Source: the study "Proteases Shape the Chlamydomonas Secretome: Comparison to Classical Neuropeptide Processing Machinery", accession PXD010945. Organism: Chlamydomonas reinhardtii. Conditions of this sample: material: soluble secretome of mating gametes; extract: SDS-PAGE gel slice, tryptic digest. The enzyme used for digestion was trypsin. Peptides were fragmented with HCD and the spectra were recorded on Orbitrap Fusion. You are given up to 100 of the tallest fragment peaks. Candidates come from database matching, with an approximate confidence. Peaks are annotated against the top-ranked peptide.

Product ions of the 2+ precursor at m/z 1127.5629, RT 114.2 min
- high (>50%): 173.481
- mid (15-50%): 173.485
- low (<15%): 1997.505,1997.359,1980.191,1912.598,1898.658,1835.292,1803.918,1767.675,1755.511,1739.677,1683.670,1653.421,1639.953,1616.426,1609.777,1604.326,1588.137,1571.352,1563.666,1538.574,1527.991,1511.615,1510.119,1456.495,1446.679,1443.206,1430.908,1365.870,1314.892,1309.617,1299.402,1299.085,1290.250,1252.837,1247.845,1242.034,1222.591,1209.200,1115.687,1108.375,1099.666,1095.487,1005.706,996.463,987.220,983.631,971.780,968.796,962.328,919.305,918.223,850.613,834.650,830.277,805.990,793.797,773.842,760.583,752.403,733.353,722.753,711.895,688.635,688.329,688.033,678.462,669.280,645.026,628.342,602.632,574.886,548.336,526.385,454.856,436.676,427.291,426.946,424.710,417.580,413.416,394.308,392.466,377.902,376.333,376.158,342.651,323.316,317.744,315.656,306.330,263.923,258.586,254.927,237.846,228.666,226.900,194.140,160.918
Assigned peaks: y6 (628.342), b6 (733.353), y12 (1222.591), y13 (1309.617), b15-17 (1609.777)
Leading candidate: DLYNNIVLSGGTTMFPGIADR (prob. 60%)